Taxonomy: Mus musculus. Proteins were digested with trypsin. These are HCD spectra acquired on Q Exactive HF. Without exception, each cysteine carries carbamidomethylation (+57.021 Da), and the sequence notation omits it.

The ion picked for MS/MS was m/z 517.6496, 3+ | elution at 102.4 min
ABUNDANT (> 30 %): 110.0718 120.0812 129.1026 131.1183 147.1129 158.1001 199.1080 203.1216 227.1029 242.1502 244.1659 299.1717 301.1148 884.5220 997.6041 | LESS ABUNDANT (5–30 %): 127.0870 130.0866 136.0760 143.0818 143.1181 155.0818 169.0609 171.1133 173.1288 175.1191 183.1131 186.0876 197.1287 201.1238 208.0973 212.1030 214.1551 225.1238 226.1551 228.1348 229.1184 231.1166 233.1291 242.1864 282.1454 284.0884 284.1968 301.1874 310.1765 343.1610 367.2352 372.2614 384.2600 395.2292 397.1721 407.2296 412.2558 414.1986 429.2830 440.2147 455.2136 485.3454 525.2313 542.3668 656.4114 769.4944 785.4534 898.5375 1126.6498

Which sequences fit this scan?
#1 LQGILQLGQDLKPK (0.99)

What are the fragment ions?
129.1026 -> y1-H2O, 130.0866 -> y1-NH3, 147.1129 -> y1, 214.1551 -> a2, 225.1238 -> b2-NH3, 226.1551 -> y2-H2O, 242.1502 -> b2, 244.1659 -> y2, 282.1454 -> b3-NH3, 284.1968 -> int(GIL), 299.1717 -> b3, 301.1148 -> int(GQD), 372.2614 -> y3, 384.2600 -> a4, 395.2292 -> b4-NH3, 412.2558 -> b4, 414.1986 -> int(LGQD), 485.3454 -> y4, 785.4534 -> y7, 898.5375 -> y8

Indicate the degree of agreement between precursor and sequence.
Theoretical m/z 517.6470; mass error +5.0 ppm.

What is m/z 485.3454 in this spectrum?
The ion y4 accounts for m/z 485.3454: the last 4 residues (LKPK), charge 1+.